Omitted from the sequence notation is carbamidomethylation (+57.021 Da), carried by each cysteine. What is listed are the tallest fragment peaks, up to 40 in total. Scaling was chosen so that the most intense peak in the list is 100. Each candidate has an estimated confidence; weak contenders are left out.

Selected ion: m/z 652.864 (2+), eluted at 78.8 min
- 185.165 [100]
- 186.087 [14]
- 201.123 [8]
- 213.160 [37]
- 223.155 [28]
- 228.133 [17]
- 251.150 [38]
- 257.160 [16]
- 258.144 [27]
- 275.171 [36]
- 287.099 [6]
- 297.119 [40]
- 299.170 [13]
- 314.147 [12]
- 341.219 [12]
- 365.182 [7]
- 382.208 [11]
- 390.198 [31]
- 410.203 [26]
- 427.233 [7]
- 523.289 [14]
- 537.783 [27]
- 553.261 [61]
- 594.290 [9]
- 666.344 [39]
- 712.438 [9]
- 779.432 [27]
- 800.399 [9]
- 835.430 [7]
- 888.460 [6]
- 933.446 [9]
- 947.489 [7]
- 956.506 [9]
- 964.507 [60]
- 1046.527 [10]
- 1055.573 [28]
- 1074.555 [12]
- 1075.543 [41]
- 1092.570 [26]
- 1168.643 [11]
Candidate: LVQGQLLYDQK
Match confidence: 99%
Matched intensity: 69%; Bonds covered: 7 of 10; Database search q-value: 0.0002; Organism: Aquifex aeolicus; Neutral mass: 1303.713 Da; Residues whose order the peaks leave open: L1-V2, G4-Q5, Q10-K11
Peak labels:
- 185.165 [100] (a2)
- 186.087 [14] (QG internal)
- 201.123 [8] (?)
- 213.160 [37] (b2)
- 223.155 [28] (?)
- 228.133 [17] (VQ internal)
- 251.150 [38] (?)
- 257.160 [16] (y2-H2O)
- 258.144 [27] (y2-NH3)
- 275.171 [36] (y2)
- 287.099 [6] (?)
- 297.119 [40] (?)
- 299.170 [13] (GQL internal)
- 314.147 [12] (QGQ internal)
- 341.219 [12] (b3)
- 365.182 [7] (?)
- 382.208 [11] (?)
- 390.198 [31] (y3)
- 410.203 [26] (?)
- 427.233 [7] (QGQL internal)
- 523.289 [14] (?)
- 537.783 [27] (y9-H2O++)
- 553.261 [61] (y4)
- 594.290 [9] (?)
- 666.344 [39] (y5)
- 712.438 [9] (?)
- 779.432 [27] (y6)
- 800.399 [9] (?)
- 835.430 [7] (?)
- 888.460 [6] (?)
- 933.446 [9] (?)
- 947.489 [7] (y8-NH3)
- 956.506 [9] (?)
- 964.507 [60] (y8)
- 1046.527 [10] (?)
- 1055.573 [28] (?)
- 1074.555 [12] (y9-H2O)
- 1075.543 [41] (y9-NH3)
- 1092.570 [26] (y9)
- 1168.643 [11] (?)

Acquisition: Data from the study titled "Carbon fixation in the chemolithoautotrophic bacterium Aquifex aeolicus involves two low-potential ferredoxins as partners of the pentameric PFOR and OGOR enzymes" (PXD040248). Sample source (organism): Aquifex aeolicus. Sample conditions: strain: VF5; material: cells; medium: SME mineral medium with thiosulfate under H2/CO2; time: late exponential phase; extract: total protein extract (5% SDS), S-Trap digestion. Cleavage enzyme: trypsin. Instrument and fragmentation method: Q Exactive, HCD.